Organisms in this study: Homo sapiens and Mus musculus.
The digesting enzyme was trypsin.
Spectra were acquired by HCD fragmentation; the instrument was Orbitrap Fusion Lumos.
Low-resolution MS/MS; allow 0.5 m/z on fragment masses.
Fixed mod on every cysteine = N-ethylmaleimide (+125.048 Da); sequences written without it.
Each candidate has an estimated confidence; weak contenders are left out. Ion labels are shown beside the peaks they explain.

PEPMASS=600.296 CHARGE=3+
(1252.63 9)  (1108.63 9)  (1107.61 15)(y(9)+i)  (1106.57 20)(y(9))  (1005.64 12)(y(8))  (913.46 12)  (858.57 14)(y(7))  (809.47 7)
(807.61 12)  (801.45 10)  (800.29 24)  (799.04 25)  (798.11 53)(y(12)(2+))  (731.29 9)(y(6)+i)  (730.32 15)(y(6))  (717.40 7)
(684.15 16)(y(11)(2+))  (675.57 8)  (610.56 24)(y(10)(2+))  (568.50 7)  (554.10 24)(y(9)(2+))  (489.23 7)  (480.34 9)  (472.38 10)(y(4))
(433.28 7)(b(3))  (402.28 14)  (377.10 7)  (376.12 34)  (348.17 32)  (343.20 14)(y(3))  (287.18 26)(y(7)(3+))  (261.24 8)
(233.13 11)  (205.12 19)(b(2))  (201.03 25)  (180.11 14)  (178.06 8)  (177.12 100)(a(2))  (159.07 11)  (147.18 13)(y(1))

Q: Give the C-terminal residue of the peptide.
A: K = lysine.

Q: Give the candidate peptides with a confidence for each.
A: GFCFITFKEEEPVK
Chance of being right: 99%

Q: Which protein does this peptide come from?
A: Heterogeneous nuclear ribonucleoprotein D0 (HNRNPD, Q14103, Homo sapiens), residues 224 to 237; the same sequence is also encoded elsewhere (other genes: 1).

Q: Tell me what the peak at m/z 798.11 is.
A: m/z 798.11 is y(12)(2+): the last 12 residues (CFITFKEEEPVK), charge 2+.

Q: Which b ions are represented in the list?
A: b2 and b3.